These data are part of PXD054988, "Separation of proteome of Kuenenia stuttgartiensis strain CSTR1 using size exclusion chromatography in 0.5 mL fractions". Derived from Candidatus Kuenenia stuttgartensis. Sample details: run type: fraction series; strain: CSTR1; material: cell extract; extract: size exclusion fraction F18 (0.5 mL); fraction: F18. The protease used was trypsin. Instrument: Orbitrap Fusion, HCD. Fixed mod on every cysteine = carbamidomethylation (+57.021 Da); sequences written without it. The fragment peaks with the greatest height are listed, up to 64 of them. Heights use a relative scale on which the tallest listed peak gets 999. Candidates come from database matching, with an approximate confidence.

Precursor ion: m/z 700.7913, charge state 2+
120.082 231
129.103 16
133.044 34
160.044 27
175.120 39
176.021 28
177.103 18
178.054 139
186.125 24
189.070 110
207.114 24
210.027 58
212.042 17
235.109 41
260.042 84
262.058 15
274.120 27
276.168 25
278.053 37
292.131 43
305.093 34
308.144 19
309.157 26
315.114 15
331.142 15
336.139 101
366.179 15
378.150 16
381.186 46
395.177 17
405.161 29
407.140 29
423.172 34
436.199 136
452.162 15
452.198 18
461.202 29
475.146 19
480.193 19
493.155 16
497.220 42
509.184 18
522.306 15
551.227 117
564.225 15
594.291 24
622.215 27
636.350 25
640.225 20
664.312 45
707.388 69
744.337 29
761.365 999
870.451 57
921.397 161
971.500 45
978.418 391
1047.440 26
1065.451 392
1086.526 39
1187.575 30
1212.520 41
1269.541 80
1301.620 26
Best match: MGFSGCPIDCTR
Certainty: secure
Modifications: only the fixed ones | Theoretical neutral mass: 1399.5683 Da | Share of listed intensity explained: 77% | Bonds covered: 11 of 11 | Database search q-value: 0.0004 | Protein: Dissimilatory sulfite reductase (Desulfoviridin), alpha and beta subunits (asrC, Q1Q5M8) | Measured neutral mass: 1399.568 Da | Stretches of unproven order: none
Fragment ions:
120.082 231 imm F
129.103 16 ?
133.044 34 imm C(cam)
160.044 27 ?
175.120 39 y1
176.021 28 ?
177.103 18 ?
178.054 139 ?
186.125 24 ?
189.070 110 b2
207.114 24 FS-CO internal
210.027 58 ?
212.042 17 ?
235.109 41 FS internal
260.042 84 ?
262.058 15 ?
274.120 27 GFS-H2O internal
276.168 25 y2
278.053 37 ?
292.131 43 GFS internal
305.093 34 SGC internal
308.144 19 a3
309.157 26 ?
315.114 15 GCP internal
331.142 15 ?
336.139 101 b3
366.179 15 ?
378.150 16 ?
381.186 46 y6(2+)
395.177 17 a4
405.161 29 b4-H2O
407.140 29 ?
423.172 34 b4
436.199 136 y3
452.162 15 FSGC internal
452.198 18 y7-H2O(2+)
461.202 29 y7(2+)
475.146 19 ?
480.193 19 b5
493.155 16 ?
497.220 42 ?
509.184 18 ?
522.306 15 ?
551.227 117 y4
564.225 15 ?
594.291 24 ?
622.215 27 b6-H2O
636.350 25 ?
640.225 20 b6
664.312 45 y5
707.388 69 ?
744.337 29 y6-NH3
761.365 999 y6
870.451 57 ?
921.397 161 y7
971.500 45 ?
978.418 391 y8
1047.440 26 y9-H2O
1065.451 392 y9
1086.526 39 ?
1187.575 30 ?
1212.520 41 y10
1269.541 80 y11
1301.620 26 ?